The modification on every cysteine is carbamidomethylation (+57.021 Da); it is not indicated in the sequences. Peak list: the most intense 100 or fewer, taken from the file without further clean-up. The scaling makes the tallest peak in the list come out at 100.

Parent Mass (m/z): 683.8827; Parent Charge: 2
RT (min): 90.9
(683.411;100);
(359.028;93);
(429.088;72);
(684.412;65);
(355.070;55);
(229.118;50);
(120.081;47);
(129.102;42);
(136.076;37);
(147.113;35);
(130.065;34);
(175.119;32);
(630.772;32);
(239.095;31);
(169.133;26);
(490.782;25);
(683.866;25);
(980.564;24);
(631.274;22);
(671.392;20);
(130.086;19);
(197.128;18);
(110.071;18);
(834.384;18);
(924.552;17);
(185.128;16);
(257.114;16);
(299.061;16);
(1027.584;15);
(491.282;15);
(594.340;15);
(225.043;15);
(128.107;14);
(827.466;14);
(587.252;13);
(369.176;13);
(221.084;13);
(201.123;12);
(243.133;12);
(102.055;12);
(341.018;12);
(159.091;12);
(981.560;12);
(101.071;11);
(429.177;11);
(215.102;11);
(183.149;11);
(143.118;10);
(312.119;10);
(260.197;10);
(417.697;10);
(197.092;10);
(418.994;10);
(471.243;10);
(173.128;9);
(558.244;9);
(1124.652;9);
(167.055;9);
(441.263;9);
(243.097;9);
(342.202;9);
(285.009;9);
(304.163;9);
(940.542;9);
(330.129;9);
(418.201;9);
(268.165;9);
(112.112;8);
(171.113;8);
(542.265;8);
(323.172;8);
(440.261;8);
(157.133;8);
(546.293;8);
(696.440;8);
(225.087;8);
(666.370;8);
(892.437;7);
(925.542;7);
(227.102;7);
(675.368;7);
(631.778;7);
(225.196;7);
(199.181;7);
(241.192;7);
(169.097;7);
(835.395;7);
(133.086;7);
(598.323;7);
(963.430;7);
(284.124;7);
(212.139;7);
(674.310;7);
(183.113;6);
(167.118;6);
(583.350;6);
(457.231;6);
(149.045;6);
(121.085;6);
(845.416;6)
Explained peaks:
- immonium E, 102.06
- immonium H, 110.07
- y1-H2O, 129.10
- y1-NH3, 130.09
- y1, 147.11
- a2, 215.10
- b2-H2O, 225.09
- b2, 243.10
- b3-H2O, 312.12
- b3, 330.13
- b5, 558.24
- y5, 583.35
- parent-NH3(2+), 675.37
- y6, 696.44
- y8, 924.55
Interpretation: (+42.01)-EASIDILHSIVK
Probability: 0.35
Close rivals: none found

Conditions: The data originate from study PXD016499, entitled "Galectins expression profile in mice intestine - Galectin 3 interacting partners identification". Origin (species): Mus musculus. The study asks whether glycolipid- and galectin-driven (GL-Lect) endocytosis operates in mouse intestinal enterocytes. Galectins in jejunum enterocyte lysates were enriched with lactose beads and identified by MS. His-tagged galectin-3 bound to jejunum (versus PBS alone) was pulled down with Ni-NTA to identify its binding partners. Sample details: strain: C57BL/6; material: jejunum enterocytes. The proteins had been digested by trypsin. Peptide fragmentation: HCD.